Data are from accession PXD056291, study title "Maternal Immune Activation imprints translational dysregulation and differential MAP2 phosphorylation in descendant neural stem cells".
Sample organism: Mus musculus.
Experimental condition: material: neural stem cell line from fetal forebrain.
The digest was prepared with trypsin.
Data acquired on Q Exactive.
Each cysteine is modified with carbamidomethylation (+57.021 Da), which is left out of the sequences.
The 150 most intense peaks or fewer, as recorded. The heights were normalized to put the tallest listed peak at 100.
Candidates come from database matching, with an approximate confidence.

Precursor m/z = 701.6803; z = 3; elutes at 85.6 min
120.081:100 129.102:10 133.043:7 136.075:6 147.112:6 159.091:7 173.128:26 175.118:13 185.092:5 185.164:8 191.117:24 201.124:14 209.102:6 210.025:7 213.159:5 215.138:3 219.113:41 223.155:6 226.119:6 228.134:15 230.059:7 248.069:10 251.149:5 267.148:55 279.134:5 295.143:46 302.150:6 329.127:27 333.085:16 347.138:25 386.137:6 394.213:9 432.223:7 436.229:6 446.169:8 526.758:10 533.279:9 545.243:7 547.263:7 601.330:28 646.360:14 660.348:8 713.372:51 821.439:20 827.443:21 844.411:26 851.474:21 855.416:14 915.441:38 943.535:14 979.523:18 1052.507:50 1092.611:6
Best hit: FFVLCGDLVHAMPGTPWR (90%)
Calculated mass: 2102.0230 Da
Precursor error: -1.9 ppm
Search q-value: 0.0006
Source protein: Serine/threonine-protein phosphatase CPPED1 (Cpped1, Q8BFS6)
Position in protein: 84-101
Observed mass: 2102.019 Da
Order not fixed by the main ion series: L4-V9, P13-W17
Fragment annotation: 120.08 = immonium F, 267.15 = a2, 713.37 = y6, 1052.51 = y9, 295.14 = b2, 915.44 = y8, 844.41 = y7, 333.09 = internal CGD, 855.42 = y15++, 175.12 = y1, 526.76 = y9++, 394.21 = b3, 446.17 = internal LCGD, 185.16 = internal VL-CO, 133.04 = immonium C(cam), 159.09 = immonium W, 209.10 = internal HA, 213.16 = internal VL